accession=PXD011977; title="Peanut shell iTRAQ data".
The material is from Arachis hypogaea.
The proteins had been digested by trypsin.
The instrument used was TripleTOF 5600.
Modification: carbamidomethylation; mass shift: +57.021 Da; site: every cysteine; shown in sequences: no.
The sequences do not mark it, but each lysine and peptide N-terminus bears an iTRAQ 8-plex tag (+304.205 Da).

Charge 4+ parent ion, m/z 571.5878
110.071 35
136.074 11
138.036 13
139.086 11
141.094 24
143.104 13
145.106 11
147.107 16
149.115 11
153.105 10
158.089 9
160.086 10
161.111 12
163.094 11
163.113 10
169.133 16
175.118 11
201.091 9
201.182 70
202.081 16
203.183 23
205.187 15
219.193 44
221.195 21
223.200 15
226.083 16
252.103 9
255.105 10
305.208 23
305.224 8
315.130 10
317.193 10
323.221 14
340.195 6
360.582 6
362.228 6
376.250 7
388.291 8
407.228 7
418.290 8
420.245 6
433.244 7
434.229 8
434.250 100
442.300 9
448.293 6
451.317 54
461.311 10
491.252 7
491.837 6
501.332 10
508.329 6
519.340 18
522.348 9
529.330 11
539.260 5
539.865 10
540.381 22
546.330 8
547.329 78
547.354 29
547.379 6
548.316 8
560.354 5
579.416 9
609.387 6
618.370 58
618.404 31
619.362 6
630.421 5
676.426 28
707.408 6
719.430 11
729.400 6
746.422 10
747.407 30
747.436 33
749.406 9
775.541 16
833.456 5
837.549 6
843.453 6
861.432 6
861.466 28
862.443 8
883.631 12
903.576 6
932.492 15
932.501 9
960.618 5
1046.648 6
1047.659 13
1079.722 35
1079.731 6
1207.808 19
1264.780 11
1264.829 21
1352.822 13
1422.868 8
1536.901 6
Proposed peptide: ELAENASGGAPVKK
ID confidence: 99%
Runners-up: n/a
Modified residues: only the fixed ones
Precursor error: -6.2 ppm
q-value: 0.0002
Measured neutral mass: 2282.322 Da
What each peak is: 202.081: int. SGG | 305.208: cleaved tag | 315.130: int. AEN | 360.582: y4³⁺ | 434.250: b1 | 451.317: y1 | 491.837: y3²⁺ | 519.340: a2 | 529.330: b2-H2O | 540.381: y4²⁺ | 547.329: b2 | 618.370: b3 | 676.426: y8²⁺ | 729.400: b4-H2O | 747.407: b4 | 833.456: a5 | 843.453: b5-H2O | 861.466: b5 | 883.631: y2 | 932.501: b6 | 1079.731: y4 | 1207.808: y6 | 1264.829: y7 | 1422.868: y9 | 1536.901: y10